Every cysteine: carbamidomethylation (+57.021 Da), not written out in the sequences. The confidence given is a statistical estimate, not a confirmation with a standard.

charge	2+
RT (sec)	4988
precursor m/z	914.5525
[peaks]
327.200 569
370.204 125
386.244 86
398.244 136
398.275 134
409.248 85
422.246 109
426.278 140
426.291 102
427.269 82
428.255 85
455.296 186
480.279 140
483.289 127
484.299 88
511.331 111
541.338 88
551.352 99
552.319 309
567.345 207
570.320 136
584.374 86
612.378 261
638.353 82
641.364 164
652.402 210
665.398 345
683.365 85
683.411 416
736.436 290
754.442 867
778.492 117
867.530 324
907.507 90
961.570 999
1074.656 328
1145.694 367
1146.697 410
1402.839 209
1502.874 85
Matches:
#1 AAAIVGSLALPLLSAAVYK 0.99
PTMs: none
Chemical formula: C86H146N20O23
Error: +1.9 ppm
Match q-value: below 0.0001
Neutral mass: 1827.090 Da
Matched peaks:
327.200	b4
398.275	a5
409.248	y3
426.278	b5
455.296	a6
480.279	y4
483.289	b6
552.319	b7-18
570.320	b7
638.353	y6
665.398	b8-18
683.411	b8
736.436	b9-18
754.442	b9
867.530	b10
961.570	y9
1074.656	y10
1145.694	y11
1146.697	y11 M+1
1402.839	y14

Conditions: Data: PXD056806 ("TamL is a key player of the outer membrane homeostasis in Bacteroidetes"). The origin of the sample is Flavobacterium johnsoniae. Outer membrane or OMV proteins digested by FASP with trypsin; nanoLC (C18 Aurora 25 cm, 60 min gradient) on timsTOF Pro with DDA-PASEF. Sample conditions: medium: CYE medium. The protease used was trypsin. The instrument in this experiment was timsTOF Pro.